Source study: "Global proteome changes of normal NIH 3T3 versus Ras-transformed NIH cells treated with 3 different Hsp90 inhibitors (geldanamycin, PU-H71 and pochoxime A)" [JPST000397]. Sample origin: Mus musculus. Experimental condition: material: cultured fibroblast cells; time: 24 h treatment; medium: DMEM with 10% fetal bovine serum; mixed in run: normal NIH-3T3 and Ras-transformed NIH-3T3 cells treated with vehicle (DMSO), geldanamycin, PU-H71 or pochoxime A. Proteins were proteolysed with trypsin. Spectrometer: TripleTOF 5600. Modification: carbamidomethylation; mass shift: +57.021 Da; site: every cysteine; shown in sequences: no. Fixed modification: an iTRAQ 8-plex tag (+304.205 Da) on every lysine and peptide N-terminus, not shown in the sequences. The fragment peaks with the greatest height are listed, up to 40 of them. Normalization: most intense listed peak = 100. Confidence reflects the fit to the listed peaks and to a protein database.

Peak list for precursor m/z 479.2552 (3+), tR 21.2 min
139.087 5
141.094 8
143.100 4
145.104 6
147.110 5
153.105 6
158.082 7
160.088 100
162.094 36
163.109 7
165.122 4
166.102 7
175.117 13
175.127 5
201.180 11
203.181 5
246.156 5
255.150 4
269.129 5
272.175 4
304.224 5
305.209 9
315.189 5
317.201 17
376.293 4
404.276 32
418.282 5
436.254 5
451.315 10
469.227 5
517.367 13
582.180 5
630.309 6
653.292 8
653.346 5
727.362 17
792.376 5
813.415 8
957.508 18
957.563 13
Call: VIQPM(ox)GMSPR
Confidence: weak
Runners-up: VIQPMGM(ox)SPR - very weak
Species: Mus musculus | Observed mass: 1434.744 Da
Assignments, taking the likeliest candidate: 175.117 [y1], 272.175 [y2], 376.293 [a1], 404.276 [b1], 517.367 [b2]